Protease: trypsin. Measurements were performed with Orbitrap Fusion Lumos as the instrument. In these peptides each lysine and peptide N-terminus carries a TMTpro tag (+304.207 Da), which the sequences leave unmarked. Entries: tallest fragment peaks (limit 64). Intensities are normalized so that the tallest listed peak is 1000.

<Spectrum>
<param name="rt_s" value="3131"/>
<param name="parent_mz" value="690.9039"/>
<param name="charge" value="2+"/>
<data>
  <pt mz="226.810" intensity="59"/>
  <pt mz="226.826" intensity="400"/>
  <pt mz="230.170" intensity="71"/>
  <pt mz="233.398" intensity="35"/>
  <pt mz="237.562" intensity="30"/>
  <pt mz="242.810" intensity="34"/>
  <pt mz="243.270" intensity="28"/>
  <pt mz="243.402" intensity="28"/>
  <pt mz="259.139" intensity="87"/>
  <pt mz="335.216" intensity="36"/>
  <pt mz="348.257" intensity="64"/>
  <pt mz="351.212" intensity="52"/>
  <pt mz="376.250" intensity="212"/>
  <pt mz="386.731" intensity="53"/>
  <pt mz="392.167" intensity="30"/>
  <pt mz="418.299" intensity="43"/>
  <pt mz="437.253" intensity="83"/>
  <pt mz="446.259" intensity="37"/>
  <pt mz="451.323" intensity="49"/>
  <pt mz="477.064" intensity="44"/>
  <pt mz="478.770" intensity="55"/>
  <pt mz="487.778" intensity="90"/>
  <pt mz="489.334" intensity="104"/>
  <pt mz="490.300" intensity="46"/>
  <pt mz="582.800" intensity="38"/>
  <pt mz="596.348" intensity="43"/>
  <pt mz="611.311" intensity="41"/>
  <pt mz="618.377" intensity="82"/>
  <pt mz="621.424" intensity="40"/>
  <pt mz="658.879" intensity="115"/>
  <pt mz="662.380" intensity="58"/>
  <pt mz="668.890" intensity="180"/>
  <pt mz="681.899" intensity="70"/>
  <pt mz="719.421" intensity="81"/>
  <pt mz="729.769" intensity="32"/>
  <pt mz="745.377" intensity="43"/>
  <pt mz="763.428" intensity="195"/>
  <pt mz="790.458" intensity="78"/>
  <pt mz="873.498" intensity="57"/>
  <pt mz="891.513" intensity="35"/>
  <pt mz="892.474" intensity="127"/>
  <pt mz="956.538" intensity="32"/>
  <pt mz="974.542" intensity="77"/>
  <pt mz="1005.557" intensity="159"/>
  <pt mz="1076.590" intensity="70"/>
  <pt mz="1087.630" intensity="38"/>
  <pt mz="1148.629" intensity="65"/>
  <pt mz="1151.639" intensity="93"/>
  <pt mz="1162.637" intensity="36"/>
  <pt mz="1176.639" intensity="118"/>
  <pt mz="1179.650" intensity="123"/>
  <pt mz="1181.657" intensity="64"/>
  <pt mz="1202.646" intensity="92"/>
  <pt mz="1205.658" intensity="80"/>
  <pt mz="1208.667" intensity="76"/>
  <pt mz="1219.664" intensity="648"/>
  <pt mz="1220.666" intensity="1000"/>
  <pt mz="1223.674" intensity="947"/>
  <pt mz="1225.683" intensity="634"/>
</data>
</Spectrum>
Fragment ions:
376.250,b1
763.428,y7
1005.557,y9
892.474,y8
489.334,b2
259.139,y2-NH3
618.377,b3
719.421,b4
790.458,b5
974.542,b7-H2O
681.899,p-H2O 2+
348.257,a1
662.380,y6
873.498,b6-H2O
490.300,y4
1087.630,b8-H2O
891.513,b6
Proposed peptide: AIQ[+0.9840]TATTITR, probability 99%
Mods: deamidation on Q3
Monoisotopic mass: 1379.7945 Da
Precursor mass error: -0.9 ppm
Matched intensity: 21%
Bonds covered: 6 of 9
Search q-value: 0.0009
From protein: DNA-directed RNA polymerase subunit beta (rpoB, Q6MJ09)
Organism: Bdellovibrio bacteriovorus
Observed mass: 1379.793 Da